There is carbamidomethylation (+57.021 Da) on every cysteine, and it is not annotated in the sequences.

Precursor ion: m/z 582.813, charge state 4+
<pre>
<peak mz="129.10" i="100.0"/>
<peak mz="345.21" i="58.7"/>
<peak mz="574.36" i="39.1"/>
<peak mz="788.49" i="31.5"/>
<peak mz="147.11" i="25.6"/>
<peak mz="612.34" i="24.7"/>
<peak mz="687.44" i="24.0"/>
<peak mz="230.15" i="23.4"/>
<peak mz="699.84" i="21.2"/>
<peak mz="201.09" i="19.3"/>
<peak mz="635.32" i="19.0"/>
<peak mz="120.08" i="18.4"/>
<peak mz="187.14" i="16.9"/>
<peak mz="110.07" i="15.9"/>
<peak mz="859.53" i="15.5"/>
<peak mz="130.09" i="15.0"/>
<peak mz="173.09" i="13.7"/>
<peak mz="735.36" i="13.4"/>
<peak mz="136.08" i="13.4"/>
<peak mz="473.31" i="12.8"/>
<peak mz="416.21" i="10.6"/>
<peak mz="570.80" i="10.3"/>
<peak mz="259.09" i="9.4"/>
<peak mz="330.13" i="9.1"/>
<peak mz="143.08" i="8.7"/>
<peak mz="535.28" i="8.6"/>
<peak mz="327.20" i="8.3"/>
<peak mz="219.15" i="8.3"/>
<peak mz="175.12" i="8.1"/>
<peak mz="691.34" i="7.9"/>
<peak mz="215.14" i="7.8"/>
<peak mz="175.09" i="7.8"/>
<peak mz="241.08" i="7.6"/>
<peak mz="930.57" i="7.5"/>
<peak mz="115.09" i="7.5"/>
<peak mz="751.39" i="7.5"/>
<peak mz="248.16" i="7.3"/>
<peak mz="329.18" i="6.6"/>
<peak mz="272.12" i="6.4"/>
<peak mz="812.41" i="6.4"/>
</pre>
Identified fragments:
  147.11 y1 +K
  248.16 y2 +T
  345.21 y3 +P
  473.31 y4 +K
  574.36 y5 +T
  687.44 y6 +I
  788.49 y7 +T
  859.53 y8 +A
  930.57 y9 +A
  329.18 b3 +KAE
  416.21 b4 +S
  612.34 b6 +PV
  535.28 b10(2+)
  570.80 b11(2+) +A
  635.32 b12(2+) +E
  699.84 b13(2+) +E
  735.36 b14(2+) +A
  129.10 y1-H2O
  130.09 y1-NH3
  230.15 y2-H2O
  327.20 y3-H2O
  115.09 internal-AA-CO
  143.08 internal-AA
  173.09 internal-AT
  187.14 internal-TI-CO
  201.09 internal-AE
  215.14 internal-TI
  241.08 internal-EE-H2O
  259.09 internal-EE
  272.12 internal-EAA
  330.13 internal-EEA
Best hit: KAESPVKEEAAEEAATITKPTK (prob. 0.99)
Mods: none; Share of listed intensity explained: 86%; Backbone bonds with an ion: 15 of 21; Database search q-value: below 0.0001; Neutral mass: 2327.223 Da; Residues whose order the peaks leave open: K1-E3, P5-V6, K7-A10

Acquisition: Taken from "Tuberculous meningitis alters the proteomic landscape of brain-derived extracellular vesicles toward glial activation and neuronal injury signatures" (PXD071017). The material is from Oryctolagus cuniculus. Brain-derived extracellular vesicles were isolated from young rabbits with tuberculous meningitis (Mycobacterium tuberculosis infection) and from age-matched uninfected controls. Label-free proteomics compared the EV protein content between infected and uninfected animals, with 5 animals per group. Sample details: material: brain-derived extracellular vesicles. The protein sample was treated with trypsin for digestion. Which instrument? Orbitrap Exploris 240.